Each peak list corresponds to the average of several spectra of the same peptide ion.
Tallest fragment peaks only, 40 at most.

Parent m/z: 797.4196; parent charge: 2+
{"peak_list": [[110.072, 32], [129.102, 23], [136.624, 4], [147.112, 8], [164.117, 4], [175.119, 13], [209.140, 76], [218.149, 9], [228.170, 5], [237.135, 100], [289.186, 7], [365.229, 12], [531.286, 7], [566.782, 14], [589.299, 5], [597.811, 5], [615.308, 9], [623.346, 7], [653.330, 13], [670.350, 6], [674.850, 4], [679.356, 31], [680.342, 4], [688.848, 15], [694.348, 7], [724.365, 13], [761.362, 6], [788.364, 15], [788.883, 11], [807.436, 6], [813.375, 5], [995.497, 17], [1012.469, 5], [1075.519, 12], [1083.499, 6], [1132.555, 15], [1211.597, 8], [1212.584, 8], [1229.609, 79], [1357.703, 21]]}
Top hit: HVKPHGMLYNQAAK (confidence 99%)
Modifications: none
Chemical formula: C71H112N22O18S
Theoretical neutral mass: 1592.8246 Da
Protein: 5-oxoprolinase subunit A (pxpA, P75746)
Residues: 102-115
Protein's organism: Escherichia coli
Order not fixed by the main ion series: H1-V2, G6-M7
Peak identities: 110.072 (H immonium) | 129.102 (y1-H2O) | 147.112 (y1) | 209.140 (a2) | 218.149 (y2) | 228.170 (VK internal) | 237.135 (b2) | 289.186 (y3) | 365.229 (b3) | 531.286 (y5) | 566.782 (y10++) | 589.299 (b10++) | 615.308 (y11++) | 653.330 (b11++) | 679.356 (y12++) | 688.848 (b12++) | 694.348 (y6) | 724.365 (b13++) | 807.436 (y7) | 995.497 (y9) | 1132.555 (y10) | 1212.584 (y11-NH3) | 1229.609 (y11) | 1357.703 (y12)

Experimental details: This one is from Escherichia coli. Precursor fragmentation: HCD.